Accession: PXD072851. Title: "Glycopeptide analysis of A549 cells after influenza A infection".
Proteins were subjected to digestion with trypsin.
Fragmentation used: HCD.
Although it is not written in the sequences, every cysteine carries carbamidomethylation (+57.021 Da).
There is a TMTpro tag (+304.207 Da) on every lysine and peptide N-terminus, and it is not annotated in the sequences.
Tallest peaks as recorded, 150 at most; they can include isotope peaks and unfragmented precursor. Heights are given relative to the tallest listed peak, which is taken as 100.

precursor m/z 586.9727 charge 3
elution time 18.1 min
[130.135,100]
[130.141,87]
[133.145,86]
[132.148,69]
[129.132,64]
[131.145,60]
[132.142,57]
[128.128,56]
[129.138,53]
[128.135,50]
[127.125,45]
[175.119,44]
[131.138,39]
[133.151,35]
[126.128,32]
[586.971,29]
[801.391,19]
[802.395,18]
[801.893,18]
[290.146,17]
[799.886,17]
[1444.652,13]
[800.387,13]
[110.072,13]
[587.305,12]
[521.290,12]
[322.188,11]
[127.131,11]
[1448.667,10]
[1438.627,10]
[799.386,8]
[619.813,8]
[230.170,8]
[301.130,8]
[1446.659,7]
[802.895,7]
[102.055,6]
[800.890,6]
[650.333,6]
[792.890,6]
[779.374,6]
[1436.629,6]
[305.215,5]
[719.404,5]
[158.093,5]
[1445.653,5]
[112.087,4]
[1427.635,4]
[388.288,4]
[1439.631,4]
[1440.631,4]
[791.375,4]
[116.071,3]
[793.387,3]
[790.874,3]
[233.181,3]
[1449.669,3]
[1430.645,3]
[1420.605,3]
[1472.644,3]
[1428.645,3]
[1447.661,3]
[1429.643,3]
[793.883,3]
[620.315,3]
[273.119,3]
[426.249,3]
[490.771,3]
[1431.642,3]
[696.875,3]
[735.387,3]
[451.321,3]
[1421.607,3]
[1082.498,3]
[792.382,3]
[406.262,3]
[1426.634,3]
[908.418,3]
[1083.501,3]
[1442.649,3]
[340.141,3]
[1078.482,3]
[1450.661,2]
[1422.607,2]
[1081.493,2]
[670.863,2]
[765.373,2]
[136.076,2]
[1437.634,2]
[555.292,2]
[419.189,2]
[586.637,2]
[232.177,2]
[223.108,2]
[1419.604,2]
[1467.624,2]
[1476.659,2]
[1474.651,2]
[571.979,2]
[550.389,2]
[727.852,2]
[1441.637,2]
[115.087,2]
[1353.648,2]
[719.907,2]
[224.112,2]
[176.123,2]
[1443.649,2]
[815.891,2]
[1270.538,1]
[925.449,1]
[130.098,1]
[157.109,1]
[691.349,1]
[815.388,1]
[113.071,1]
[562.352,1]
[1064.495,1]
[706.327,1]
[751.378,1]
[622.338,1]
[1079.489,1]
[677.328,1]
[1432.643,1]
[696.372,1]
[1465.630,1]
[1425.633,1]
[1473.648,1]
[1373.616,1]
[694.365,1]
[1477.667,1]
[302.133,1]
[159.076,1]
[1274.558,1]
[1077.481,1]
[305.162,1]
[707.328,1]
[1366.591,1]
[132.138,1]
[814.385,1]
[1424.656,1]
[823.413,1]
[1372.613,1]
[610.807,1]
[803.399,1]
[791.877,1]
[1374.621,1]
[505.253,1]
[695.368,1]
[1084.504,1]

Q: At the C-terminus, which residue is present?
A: R = arginine.

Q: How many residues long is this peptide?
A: It contains 9 residues.

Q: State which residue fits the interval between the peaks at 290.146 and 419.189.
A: Here the gap is 129.043, a match for glutamate (E) with its residue mass of 129.043.

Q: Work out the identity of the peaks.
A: 175.119 (y1); 290.146 (y2); 419.189 (y3); 426.249 (y4++); 490.771 (y5++); 555.292 (y6++); 619.813 (y7++); 1353.648 (y8); 677.328 (y8++); 406.262 (b1); 521.290 (b2); 650.333 (b3); 779.374 (b4); 908.418 (b5); 670.863 (b6++); 735.387 (b7++); 157.109 (y1-H2O); 158.093 (y1-NH3); 273.119 (y2-NH3); 610.807 (y7-H2O++); 622.338 (a3); 751.378 (a4); 586.971 (p+++); 102.055 (E immonium); 112.087 (R-NH3 immonium); 305.215 (cleaved tag); 126.128 (tag reporter); 127.125 (tag reporter); 127.131 (tag reporter); 128.128 (tag reporter); 128.135 (tag reporter); 129.132 (tag reporter); 129.138 (tag reporter); 130.135 (tag reporter); 130.141 (tag reporter); 131.138 (tag reporter); 131.145 (tag reporter); 132.138 (tag reporter); 132.142 (tag reporter); 132.148 (tag reporter); 133.145 (tag reporter); 133.151 (tag reporter); 176.123 (y1 isotope); 587.305 (p+++ isotope); 620.315 (y7++ isotope)

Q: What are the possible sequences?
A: TDEEEKEDR (confident, 99%)

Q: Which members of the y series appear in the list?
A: y1, y2, y3, y4, y5, y6, y7 and y8.